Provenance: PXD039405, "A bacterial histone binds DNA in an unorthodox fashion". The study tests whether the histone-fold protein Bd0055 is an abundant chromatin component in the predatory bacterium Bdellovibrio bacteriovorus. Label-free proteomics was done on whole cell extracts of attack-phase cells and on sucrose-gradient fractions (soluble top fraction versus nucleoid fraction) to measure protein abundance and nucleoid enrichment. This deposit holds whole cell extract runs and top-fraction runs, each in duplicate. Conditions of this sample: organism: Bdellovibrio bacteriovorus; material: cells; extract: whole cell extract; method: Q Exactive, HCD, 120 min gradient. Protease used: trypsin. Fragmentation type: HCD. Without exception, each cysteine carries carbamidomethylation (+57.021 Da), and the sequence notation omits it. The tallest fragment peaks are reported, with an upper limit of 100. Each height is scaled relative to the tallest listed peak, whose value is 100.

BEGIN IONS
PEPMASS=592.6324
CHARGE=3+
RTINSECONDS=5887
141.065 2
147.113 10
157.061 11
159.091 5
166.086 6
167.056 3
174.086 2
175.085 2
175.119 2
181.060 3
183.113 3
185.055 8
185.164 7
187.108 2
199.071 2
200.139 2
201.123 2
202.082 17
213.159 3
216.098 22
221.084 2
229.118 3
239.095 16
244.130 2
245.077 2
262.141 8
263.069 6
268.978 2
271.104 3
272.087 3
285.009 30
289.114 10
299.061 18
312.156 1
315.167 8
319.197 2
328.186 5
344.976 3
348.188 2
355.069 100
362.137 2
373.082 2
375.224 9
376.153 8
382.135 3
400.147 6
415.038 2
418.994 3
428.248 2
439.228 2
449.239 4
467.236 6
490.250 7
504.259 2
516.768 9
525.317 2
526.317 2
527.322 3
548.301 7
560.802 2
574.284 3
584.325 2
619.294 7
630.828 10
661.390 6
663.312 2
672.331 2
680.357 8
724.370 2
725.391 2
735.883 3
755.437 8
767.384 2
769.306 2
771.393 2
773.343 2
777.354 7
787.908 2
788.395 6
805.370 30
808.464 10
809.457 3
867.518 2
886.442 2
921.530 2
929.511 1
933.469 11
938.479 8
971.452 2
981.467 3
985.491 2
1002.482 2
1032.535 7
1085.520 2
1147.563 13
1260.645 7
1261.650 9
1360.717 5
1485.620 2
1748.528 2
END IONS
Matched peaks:
y1: 147.11
y2: 262.14
y3: 375.22
y4: 490.25
y5: 619.29
y6: 805.37
y7: 933.47
y7++: 467.24
y8: 1032.54
y8++: 516.77
y9: 1147.56
y9++: 574.28
y10: 1260.65
y10++: 630.83
y11++: 680.36
y13++: 787.91
b2: 202.08
b3: 289.11
y2-H2O: 244.13
y12-NH3++: 735.88
b2-NH3: 185.06
b3-H2O: 271.10
b3-NH3: 272.09
b4-NH3: 400.15
a2: 174.09
SQV internal: 315.17
VID internal: 328.19
SQVI internal: 428.25
Imm-W: 159.09
y10 M+1: 1261.65
Peptide call: SNSQVIDVKWEDLDK (prob. 99%)
Mods: none; Chemical formula: C77H122N20O28; Theoretical neutral mass: 1774.8737 Da; Mass error: +0.9 ppm; Matched intensity: 37%; Backbone bonds with an ion: 13 of 14; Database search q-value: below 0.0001; Protein: Molybdopterin oxidoreductase (B9G79_10835, A0A1Z3N9A3); Neutral mass: 1774.875 Da; Order not shown by the fragments: S1-N2